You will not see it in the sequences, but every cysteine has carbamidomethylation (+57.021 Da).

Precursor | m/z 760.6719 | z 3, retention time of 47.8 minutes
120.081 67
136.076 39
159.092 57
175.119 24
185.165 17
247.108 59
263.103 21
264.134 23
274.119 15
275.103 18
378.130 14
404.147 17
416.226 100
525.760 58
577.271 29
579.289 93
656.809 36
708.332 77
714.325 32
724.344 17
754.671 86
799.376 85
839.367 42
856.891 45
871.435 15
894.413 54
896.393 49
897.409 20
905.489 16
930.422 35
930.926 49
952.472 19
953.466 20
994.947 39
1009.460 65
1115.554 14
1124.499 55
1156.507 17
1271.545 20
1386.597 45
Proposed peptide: RQYEFDGLDFDWEYPGSR (very high, 99%)
Modifications: none
Precursor error: +0.8 ppm
Share of listed intensity explained: 59%
Source protein: Acidic mammalian chitinase (CHIA, Q9BZP6)
Location: 128-145
Species: Homo sapiens
Measured neutral mass: 2278.994 Da
Residues whose order the peaks leave open: R1-E4, F10-D11, P15-S17
Labelled peaks:
- 120.081: imm. F
- 136.076: imm. Y
- 159.092: imm. W
- 175.119: y1
- 263.103: internal-FD
- 378.130: internal-DFD
- 416.226: y4
- 577.271: b4
- 579.289: y5
- 708.332: y6
- 724.344: b5
- 754.671: prec-H2O^3+
- 839.367: b6
- 894.413: y7
- 896.393: b7
- 1009.460: b8
- 1124.499: b9
- 1156.507: y9
- 1386.597: b11

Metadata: Sample species: Homo sapiens. Ion dissociation was performed by HCD.